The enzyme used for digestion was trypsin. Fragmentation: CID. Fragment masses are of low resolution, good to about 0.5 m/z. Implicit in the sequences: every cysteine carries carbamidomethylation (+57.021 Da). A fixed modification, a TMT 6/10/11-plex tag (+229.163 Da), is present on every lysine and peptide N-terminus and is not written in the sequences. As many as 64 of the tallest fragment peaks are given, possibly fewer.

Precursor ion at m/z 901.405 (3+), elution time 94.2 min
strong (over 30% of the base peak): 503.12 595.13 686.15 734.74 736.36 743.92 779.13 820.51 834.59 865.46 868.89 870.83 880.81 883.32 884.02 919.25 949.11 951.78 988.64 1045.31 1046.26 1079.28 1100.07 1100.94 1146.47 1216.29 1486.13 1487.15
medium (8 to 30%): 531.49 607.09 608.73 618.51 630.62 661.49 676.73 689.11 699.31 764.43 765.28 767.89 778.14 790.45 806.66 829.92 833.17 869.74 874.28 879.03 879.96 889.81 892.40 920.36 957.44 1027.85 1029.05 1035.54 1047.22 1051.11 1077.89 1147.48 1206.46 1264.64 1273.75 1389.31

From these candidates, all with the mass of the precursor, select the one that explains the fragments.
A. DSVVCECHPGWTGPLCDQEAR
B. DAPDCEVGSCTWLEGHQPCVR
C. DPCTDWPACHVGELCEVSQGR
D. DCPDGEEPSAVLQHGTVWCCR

The peptide is DSVVCECHPGWTGPLCDQEAR (A).

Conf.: confident, 99%
Ion assignments: 743.92 is y13^2, 1079.28 is b7, 1216.29 is b8, 1045.31 is y9, 1146.47 is y10, 1100.94 is b17^2, 919.25 is b6, 1046.26 is y9 13C, 595.13 is y15^3, 779.13 is b11^2, 503.12 is y4, 608.73 is b8^2, 778.14 is y6, 790.45 is b5, 1389.31 is y12, 892.40 is y15^2, 1264.64 is b20^2, 676.73 is b10-18^2, 920.36 is b6 13C, 1147.48 is y10 13C, 874.28 is y7-17, 1027.85 is y17-18^2